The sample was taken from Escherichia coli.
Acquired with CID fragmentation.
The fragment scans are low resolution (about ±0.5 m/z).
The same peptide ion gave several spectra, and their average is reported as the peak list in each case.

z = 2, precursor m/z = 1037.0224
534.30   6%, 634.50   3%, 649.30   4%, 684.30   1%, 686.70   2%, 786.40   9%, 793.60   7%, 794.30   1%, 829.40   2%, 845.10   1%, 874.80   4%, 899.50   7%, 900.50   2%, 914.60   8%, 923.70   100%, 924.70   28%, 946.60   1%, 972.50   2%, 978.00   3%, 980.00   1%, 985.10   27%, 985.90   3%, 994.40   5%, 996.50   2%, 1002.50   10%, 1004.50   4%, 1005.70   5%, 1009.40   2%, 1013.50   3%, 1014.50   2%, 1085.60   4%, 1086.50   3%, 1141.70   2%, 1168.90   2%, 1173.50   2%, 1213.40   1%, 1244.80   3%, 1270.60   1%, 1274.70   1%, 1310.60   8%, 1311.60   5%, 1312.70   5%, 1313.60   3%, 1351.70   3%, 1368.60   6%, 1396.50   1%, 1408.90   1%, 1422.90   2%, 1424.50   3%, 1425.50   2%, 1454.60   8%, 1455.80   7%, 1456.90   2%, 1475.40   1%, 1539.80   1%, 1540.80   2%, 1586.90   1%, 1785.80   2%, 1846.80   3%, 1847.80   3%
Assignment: NIPYMSGPQWLHDFVLR
Est. probability: 0.99
PTMs: none; Matched intensity: 53%; Backbone bonds with an ion: 11 of 16; From protein: UDP-N-acetylmuramate--L-alanyl-gamma-D-glutamyl-meso-2,6-diaminoheptandioate ligase (mpl, P37773); Protein positions: 85-101; Protein's organism: Escherichia coli; Residues whose order the peaks leave open: N1-I2, S6-G7, P8-Q9, F14-V15, L16-R17
Peak assignments: {"534.30": "y4", "649.30": "y5", "786.40": "y6", "793.60": "y13 2+", "874.80": "y14 2+", "899.50": "y7", "900.50": "y7 iso1", "914.60": "y15-H2O 2+", "923.70": "y15 2+", "1085.60": "y8", "1086.50": "y8 iso1", "1270.60": "b11-NH3", "1310.60": "y10", "1311.60": "y10 iso1", "1424.50": "b12", "1425.50": "b12 iso1", "1454.60": "y12", "1785.80": "b15"}